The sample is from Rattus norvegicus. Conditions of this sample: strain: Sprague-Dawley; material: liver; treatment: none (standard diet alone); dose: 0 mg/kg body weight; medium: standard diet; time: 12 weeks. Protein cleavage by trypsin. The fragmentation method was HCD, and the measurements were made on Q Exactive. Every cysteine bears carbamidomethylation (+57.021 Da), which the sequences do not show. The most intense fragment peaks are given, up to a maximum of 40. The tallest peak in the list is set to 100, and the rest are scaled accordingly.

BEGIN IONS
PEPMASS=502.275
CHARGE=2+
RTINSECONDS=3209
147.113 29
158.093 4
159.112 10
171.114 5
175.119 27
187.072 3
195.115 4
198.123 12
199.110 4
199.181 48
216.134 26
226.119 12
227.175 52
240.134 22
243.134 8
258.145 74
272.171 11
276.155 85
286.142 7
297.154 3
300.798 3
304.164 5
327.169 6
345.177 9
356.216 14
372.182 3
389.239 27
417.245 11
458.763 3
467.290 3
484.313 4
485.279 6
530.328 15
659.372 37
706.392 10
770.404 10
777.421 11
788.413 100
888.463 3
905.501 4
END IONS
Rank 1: SKEEILER
Match confidence: 99%
Calculated monoisotopic mass: 1002.5346 Da; Matched intensity: 39%; Cleavages seen: 7 of 7; Organism: Rattus norvegicus; Neutral mass: 1002.535 Da
Assignments: y6 = 788.413 | y5 = 659.372 | y1 = 175.119 | b2 = 216.134 | y4 = 530.328 | internal-EIL = 356.216 | b2-H2O = 198.123 | y3 = 417.245 | y6-H2O = 770.404 | b3 = 345.177 | b3-H2O = 327.169 | y2 = 304.164 | b2-NH3 = 199.110 | y1-NH3 = 158.093 | y7^2+ = 458.763